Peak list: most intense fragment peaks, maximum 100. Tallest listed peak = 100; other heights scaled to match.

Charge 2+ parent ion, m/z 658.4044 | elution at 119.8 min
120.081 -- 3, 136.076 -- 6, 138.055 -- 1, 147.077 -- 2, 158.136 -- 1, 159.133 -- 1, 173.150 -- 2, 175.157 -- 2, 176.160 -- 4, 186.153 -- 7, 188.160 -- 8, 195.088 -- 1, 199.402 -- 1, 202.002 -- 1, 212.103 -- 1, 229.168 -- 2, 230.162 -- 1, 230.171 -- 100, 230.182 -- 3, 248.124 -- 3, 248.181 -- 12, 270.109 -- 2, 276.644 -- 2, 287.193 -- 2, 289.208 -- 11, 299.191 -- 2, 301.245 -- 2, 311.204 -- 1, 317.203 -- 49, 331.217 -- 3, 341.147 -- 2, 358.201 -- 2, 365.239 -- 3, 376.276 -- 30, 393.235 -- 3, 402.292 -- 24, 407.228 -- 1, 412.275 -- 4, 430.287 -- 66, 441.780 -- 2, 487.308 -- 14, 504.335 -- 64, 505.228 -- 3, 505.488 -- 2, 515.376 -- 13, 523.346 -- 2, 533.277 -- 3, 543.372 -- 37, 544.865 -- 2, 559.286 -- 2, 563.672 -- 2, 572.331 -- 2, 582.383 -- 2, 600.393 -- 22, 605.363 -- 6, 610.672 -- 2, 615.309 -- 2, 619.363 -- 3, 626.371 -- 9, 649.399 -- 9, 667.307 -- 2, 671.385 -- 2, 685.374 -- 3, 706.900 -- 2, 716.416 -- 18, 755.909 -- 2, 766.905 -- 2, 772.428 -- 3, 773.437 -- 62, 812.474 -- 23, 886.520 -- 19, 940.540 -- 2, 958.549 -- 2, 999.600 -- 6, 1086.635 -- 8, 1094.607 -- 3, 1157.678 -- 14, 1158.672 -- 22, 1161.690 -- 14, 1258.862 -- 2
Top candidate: [TMT6plex]-SLIGPDQK[TMT6plex]
Est. probability: 99%
Molecular formula: C53[13C]8H104N12[15N]2O17
Mass error: +2.2 ppm
Share of listed intensity explained: 74%
Bonds covered: 7 of 7
Taxon: Homo sapiens
Neutral mass: 1314.794 Da
Order not shown by the fragments: none
Labelled peaks: 230.171 (whole tag) | 270.109 (int(GPD)) | 289.208 (a1) | 317.203 (b1) | 341.147 (int(PDQ)) | 376.276 (y1) | 402.292 (a2) | 412.275 (b2-H2O) | 430.287 (b2) | 487.308 (y2-NH3) | 504.335 (y2) | 515.376 (a3) | 543.372 (b3) | 582.383 (b4-H2O) | 600.393 (b4) | 619.363 (y3) | 649.399 (prec-H2O^2) | 716.416 (y4) | 773.437 (y5) | 812.474 (b6) | 886.520 (y6) | 940.540 (b7) | 999.600 (y7)

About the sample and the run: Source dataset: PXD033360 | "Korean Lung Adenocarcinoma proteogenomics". Derived from Homo sapiens. Experimental condition: material: lung tissue; clinical group: never-smoker lung adenocarcinoma without EGFR or ALK alteration; extract: tryptic peptides, high-pH reversed-phase fraction, global proteome; fraction: 7. Enzyme: trypsin. The mass spectrometer used was Q Exactive, with HCD as the fragmentation method.